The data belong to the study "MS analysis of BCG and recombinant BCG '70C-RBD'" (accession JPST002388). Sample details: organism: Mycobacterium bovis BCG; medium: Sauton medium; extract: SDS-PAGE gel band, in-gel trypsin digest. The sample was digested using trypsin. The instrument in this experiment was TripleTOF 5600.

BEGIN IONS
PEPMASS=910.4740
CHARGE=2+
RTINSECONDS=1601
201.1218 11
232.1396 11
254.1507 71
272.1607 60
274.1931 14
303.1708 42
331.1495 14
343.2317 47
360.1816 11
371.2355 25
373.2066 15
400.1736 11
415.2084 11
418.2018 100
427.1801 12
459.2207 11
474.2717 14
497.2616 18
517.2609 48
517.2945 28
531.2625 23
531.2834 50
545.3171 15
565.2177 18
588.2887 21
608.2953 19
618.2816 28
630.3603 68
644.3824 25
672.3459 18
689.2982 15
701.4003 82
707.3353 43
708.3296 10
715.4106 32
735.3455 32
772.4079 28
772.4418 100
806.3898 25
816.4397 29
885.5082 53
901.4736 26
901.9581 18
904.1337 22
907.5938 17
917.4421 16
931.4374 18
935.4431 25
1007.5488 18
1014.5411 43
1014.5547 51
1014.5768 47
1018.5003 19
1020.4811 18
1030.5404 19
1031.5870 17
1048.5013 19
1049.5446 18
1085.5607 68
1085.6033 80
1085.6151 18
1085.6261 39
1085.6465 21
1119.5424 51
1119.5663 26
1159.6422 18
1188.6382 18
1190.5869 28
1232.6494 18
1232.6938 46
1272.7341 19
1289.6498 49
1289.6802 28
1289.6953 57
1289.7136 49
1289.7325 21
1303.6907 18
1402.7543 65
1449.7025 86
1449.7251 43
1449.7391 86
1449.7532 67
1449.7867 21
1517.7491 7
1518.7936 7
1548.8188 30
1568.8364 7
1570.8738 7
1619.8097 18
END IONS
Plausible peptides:
1. VTAVC[Carbamidomethyl]GFAELAALVDAGR (0.99)
Mods: carbamidomethylation on C5; Chemical formula: C79H130N22O25S; Intensity explained: 43%; Bonds covered: 15 of 17; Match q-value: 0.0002; Neutral mass: 1818.933 Da; Residues whose order the peaks leave open: V1-T2, G17-R18
Peak identities: 201.1218 is b2 | 232.1396 is y2 | 254.1507 is b3-H2O | 272.1607 is b3 | 343.2317 is a4 | 371.2355 is b4 | 418.2018 is y4 | 531.2625 is b5 | 588.2887 is b6 | 630.3603 is y6 | 701.4003 is y7 | 735.3455 is b7 | 772.4418 is y8 | 806.3898 is b8 | 885.5082 is y9 | 901.4736 is prec-H2O²⁺ | 901.9581 is prec-NH3²⁺ | 935.4431 is b9 | 1014.5547 is y10 | 1048.5013 is b10 | 1085.6033 is y11 | 1119.5424 is b11 | 1190.5869 is b12 | 1232.6494 is y12 | 1289.6802 is y13 | 1303.6907 is b13 | 1402.7543 is b14 | 1449.7251 is y14 | 1517.7491 is b15 | 1619.8097 is y16